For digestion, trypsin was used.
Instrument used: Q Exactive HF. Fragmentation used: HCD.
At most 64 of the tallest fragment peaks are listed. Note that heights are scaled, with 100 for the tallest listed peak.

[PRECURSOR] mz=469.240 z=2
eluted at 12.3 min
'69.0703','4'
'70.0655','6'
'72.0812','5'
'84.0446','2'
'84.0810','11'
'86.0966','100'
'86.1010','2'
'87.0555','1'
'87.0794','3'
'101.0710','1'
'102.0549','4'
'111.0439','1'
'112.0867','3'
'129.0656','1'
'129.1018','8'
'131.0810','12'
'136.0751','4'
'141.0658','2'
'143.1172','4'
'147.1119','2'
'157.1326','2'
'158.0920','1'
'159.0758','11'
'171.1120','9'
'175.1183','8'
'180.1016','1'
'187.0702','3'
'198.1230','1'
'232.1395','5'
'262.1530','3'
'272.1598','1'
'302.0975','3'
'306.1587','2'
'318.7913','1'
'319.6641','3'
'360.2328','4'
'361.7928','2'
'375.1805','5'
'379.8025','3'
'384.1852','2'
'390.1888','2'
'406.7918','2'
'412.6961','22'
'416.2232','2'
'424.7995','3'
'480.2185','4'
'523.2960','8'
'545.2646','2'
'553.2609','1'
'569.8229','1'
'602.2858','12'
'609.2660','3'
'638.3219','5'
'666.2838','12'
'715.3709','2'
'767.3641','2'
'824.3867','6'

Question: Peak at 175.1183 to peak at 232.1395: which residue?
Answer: For a gap of 57.0212, the match is glycine (G), with residue mass 57.0215.

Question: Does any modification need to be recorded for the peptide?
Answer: Yes, deamidation on Q3.

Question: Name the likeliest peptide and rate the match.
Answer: IGQ[Deamidated]DYKGR
Confidence: 0.99

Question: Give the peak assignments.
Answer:
| m/z | ion |
|---|---|
| 84.08 | Imm-K-NH3 |
| 86.10 | Imm-L/I |
| 112.09 | Imm-R-NH3 |
| 136.08 | Imm-Y |
| 143.12 | a2 |
| 158.09 | y1-NH3 |
| 159.08 | internal-GQ[Deamidated]-CO |
| 171.11 | b2 |
| 175.12 | y1 |
| 187.07 | internal-GQ[Deamidated] |
| 232.14 | y2 |
| 262.15 | y4^2 |
| 272.16 | a3 |
| 302.10 | internal-GQ[Deamidated]D |
| 319.66 | y5^2 |
| 360.23 | y3 |
| 375.18 | y6-H2O^2 |
| 384.19 | y6^2 |
| 412.70 | y7^2 |
| 523.30 | y4 |
| 638.32 | y5 |
| 767.36 | y6 |
| 824.39 | y7 |